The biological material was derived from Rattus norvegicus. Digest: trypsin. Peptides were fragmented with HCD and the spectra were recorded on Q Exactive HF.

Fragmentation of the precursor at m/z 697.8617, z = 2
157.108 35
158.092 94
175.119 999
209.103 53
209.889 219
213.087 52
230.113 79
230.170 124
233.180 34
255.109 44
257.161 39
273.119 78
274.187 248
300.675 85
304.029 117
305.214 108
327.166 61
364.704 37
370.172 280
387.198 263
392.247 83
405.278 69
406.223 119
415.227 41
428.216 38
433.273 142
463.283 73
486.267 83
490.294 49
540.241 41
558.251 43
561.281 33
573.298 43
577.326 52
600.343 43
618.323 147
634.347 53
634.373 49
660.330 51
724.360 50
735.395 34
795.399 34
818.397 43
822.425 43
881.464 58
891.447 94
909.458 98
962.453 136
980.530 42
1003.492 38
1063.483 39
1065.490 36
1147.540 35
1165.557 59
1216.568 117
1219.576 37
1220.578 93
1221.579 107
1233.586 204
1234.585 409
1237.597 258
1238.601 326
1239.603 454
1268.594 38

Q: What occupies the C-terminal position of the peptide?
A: Residue: arginine (R).

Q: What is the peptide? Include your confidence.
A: [TMTpro]-QGSGTSSVPDR [99%]

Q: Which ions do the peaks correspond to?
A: 157.108 y1-H2O, 158.092 y1-NH3, 175.119 y1, 273.119 y2-NH3, 305.214 whole tag, 370.172 y3-NH3, 387.198 y3, 405.278 a1, 433.273 b1, 486.267 y4, 490.294 b2, 573.298 y5, 577.326 b3, 634.347 b4, 660.330 y6, 735.395 b5, 818.397 y8, 822.425 b6, 881.464 a7, 891.447 b7-H2O, 909.458 b7, 962.453 y10

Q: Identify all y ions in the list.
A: y1, y3, y4, y5, y6, y8 and y10.